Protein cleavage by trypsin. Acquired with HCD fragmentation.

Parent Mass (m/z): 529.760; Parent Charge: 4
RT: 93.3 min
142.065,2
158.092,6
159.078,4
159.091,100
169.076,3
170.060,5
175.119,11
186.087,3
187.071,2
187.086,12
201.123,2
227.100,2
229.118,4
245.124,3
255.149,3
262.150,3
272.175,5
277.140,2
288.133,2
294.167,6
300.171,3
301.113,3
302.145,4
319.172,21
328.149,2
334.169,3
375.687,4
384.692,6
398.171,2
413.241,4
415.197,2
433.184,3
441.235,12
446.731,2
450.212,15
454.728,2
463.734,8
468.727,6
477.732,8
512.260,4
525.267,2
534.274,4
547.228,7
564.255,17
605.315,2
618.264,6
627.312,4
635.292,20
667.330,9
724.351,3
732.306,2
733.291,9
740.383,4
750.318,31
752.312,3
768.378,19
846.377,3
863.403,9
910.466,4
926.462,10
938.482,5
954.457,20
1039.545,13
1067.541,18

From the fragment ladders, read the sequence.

Precursor m/z = 529.760, charge = 4+, neutral mass = 2115.011 Da.

Beginning at water plus a proton (19.018), read the y ions from the C-terminus:
y1 175.119: +156.101 = R
y2 262.150: +87.031 = S
y3 319.172: +57.022 = G
y4 450.212: +131.040 = M
y5 564.255: +114.043 = N
y6 635.292: +71.037 = A
y7 750.318: +115.026 = D
y8 863.403: +113.085 = L/I
The last y ion falls 1252.62 short of MH+, which corresponds to residues left unassigned

b series read N-terminus first; origin at a proton (1.007):
b2 294.167: +293.160 = perhaps H + R (order unknown)
b3 441.235: +147.068 = F
b5 667.330: +226.095 = perhaps E + P (order unknown)
b6 768.378: +101.048 = T
b7 954.457: +186.079 = W
b8 1067.541: +113.084 = L/I

Given the precursor mass, the b ion at 1067.541 and the y ion at 863.403 break bonds that are 186.08 apart: W

Sequence with mass gaps: (293.160 Da)F(226.095 Da)TWLWLDANMGSR. I and L are not distinguished.

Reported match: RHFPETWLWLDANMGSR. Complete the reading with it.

The gap of 293.160 is RH, calculated 293.160.
The gap of 226.095 is PE, calculated 226.095.
Calculated mass 2115.011 Da; observed 2115.011 Da.

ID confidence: 99%
Peak labels:
159.091 imm(W)
750.318 y7
319.172 y3
954.457 b7
635.292 y6
768.378 b6
1067.541 b8
564.255 y5
450.212 y4
1039.545 a8
441.235 b3
175.119 y1
926.462 a7
863.403 y8
733.291 y7-NH3
667.330 b5
477.732 b7++
547.228 y5-NH3
618.264 y6-NH3
294.167 b2
384.692 b6++
468.727 b7-H2O++
158.092 y1-NH3
272.175 WL-CO internal
375.687 b6-H2O++
627.312 b9++
534.274 b8++
302.145 y3-NH3
229.118 LD internal
159.078 DA-CO internal
413.241 a3
740.383 a6
300.171 WL internal
245.124 y2-NH3
846.377 y8-NH3
301.113 DAN internal
334.169 b5++
433.184 y4-NH3
262.150 y2
186.087 AN internal
415.197 WLD internal
328.149 PET internal
732.306 y7-H2O
288.133 TW internal
201.123 LD-CO internal
227.100 PE internal
187.071 DA internal
277.140 b2-NH3